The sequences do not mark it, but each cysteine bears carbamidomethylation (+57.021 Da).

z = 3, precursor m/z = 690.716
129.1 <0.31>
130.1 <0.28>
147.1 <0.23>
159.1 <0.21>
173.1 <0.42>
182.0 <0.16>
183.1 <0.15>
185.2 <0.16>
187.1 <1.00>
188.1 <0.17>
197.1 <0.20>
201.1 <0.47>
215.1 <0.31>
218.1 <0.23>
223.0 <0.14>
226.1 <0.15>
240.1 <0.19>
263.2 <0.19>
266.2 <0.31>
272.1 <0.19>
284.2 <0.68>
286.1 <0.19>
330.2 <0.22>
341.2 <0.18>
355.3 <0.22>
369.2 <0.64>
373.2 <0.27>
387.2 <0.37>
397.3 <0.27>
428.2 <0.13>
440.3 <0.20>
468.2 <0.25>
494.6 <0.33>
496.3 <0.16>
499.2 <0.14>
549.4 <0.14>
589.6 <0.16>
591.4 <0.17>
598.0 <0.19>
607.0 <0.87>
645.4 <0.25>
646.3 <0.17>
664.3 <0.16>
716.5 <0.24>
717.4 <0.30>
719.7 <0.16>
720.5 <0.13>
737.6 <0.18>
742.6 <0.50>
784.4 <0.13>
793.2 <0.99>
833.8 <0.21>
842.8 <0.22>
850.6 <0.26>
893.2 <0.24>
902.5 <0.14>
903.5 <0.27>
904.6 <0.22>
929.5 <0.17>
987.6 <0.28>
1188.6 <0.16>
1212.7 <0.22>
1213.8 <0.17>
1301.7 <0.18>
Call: GDITVTGVDPQHLQLVLHK (confidence 99%)
PTMs: none | Elemental formula: C92H152N26O28 | Intensity explained: 49% | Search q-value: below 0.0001 | From protein: UDP-N-acetylglucosamine 1-carboxyvinyltransferase (murA, I7FIQ1) | Location: 248-266 | Measured neutral mass: 2069.126 Da
Fragment assignments: 793.2 is y14(2+), 607.0 is y10(2+), 284.2 is y2, 369.2 is b4-18 or y6(2+), 742.6 is y13(2+), 173.1 is b2, 387.2 is b4, 494.6 is y8(2+), 266.2 is y2-18, 129.1 is y1-18, 987.6 is y8, 397.3 is y3, 850.6 is y7, 468.2 is b5-18, 893.2 is y16(2+), 147.1 is y1, 1212.7 is y10, 842.8 is y15(2+), 286.1 is b3, 737.6 is y6, 1213.8 is y10 iso1, 591.4 is y5-18, 664.3 is y11(2+), 496.3 is y4

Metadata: Sample: Mycolicibacterium smegmatis. Sample conditions: material: whole cells; medium: Middlebrook 7H9; time: mid-exponential phase (OD600 0.8); genotype: nagA deletion mutant. Proteolytic enzyme: trypsin. Instrument used: Orbitrap Fusion. Low-resolution MS/MS; allow 0.5 m/z on fragment masses.